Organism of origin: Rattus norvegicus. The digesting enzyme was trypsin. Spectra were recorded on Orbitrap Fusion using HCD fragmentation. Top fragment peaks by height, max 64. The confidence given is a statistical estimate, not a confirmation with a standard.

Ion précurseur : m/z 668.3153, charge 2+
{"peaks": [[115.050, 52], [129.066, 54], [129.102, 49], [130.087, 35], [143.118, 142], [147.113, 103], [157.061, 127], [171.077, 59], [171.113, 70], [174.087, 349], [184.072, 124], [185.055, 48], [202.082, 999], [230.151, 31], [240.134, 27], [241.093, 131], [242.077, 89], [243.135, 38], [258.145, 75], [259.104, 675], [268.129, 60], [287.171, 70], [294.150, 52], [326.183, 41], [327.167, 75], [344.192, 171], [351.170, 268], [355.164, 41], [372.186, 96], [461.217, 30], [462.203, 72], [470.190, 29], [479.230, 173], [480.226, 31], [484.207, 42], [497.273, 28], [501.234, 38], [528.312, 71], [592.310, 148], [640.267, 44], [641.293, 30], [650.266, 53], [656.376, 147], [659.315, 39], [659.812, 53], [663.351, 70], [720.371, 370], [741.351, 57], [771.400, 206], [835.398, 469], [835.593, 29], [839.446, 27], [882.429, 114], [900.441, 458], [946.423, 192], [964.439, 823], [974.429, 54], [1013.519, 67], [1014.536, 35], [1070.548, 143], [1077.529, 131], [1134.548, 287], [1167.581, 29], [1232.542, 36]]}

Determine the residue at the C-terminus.
That is lysine (K).

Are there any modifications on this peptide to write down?
Reportable modification: yes; deamidation on N6 and oxidation on M12.

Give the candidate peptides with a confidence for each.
{"NSGIEN[Deamidated]GALQGM[Oxidation]K": 0.99}

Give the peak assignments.
129.066 [int GA] | 129.102 [y1-H2O] | 130.087 [y1-NH3] | 143.118 [int GI-CO] | 147.113 [y1] | 171.113 [int GI] | 174.087 [a2] | 184.072 [b2-H2O] | 185.055 [b2-NH3] | 202.082 [b2] | 230.151 [y2-CH4SO] | 240.134 [int SGI-H2O] | 241.093 [b3-H2O] | 242.077 [b3-NH3] | 243.135 [int IE] | 258.145 [int SGI] | 259.104 [b3] | 287.171 [y3-CH4SO] | 294.150 [y2] | 344.192 [a4] | 351.170 [y3] | 355.164 [b4-NH3] | 372.186 [b4] | 461.217 [y4-H2O] | 462.203 [y4-NH3] | 479.230 [y4] | 484.207 [b5-NH3] | 501.234 [b5] | 528.312 [y5-CH4SO] | 592.310 [y5] | 656.376 [y7-CH4SO] | 659.315 [parent-H2O++] | 659.812 [parent-H2O++ iso1] | 663.351 [y6] | 720.371 [y7] | 771.400 [y8-CH4SO] | 835.398 [y8] | 900.441 [y9-CH4SO] | 946.423 [y9-H2O] | 964.439 [y9] | 1070.548 [y11-CH4SO] | 1077.529 [y10] | 1134.548 [y11]

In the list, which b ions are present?
b2, b3, b4 and b5.

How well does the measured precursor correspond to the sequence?
The m/z should be 668.3141 in theory, so the error is +1.8 ppm.